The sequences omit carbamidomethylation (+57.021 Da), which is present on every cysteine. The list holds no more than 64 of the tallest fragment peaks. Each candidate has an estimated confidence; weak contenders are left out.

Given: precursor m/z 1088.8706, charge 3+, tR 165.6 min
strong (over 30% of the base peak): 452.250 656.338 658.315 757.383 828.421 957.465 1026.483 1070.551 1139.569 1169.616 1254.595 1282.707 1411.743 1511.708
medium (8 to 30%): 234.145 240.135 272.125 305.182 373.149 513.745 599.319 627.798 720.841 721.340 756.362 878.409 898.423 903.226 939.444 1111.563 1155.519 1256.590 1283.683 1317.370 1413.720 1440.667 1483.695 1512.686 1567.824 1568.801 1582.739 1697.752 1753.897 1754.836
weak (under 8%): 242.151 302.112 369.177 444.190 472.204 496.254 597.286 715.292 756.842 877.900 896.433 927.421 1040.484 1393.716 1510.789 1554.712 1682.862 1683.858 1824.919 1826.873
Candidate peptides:
#1 VSAERDPE(me)QIDWAADGVEIVLEATGFFASK (prob. 80%)
#2 none of these (prob. 20%)
Assignments: 234.145 y2, 305.182 y3, 452.250 y4, 599.319 y5, 656.338 y6, 757.383 y7, 828.421 y8, 957.465 y9, 1070.551 y10, 1169.616 y11, 1282.707 y12, 1411.743 y13, 1567.824 y15, 1682.862 y16, 1753.897 y17, 1824.919 y18, 658.315 b6, 898.423 b8, 1026.483 b9, 513.745 b9^2, 1139.569 b10, 1254.595 b11, 627.798 b11^2, 1440.667 b12, 720.841 b12^2, 1511.708 b13, 756.362 b13^2, 1582.739 b14, 1697.752 b15, 877.900 b16^2, 939.444 y9-18, 1393.716 y13-18, 1111.563 y21-17^2, 240.135 b3-18, 369.177 b4-18, 242.151 int QI, 272.125 int E(me)Q, 302.112 int DW, 373.149 int DWA, 444.190 int DWAA, 597.286 int PE(me)QID, 721.340 b12^2 iso1, 878.409 b16^2 iso1, 1683.858 y16 iso1

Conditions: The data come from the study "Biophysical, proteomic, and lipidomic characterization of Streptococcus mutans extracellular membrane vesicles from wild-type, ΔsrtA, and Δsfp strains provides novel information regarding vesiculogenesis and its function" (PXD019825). The sample derives from Streptococcus mutans serotype C. Sample details: material: cytoplasmic membrane; medium: Terleckyj defined medium; genotype: srtA deletion. Proteins were cut into peptides with trypsin. Which instrument? Q Exactive HF.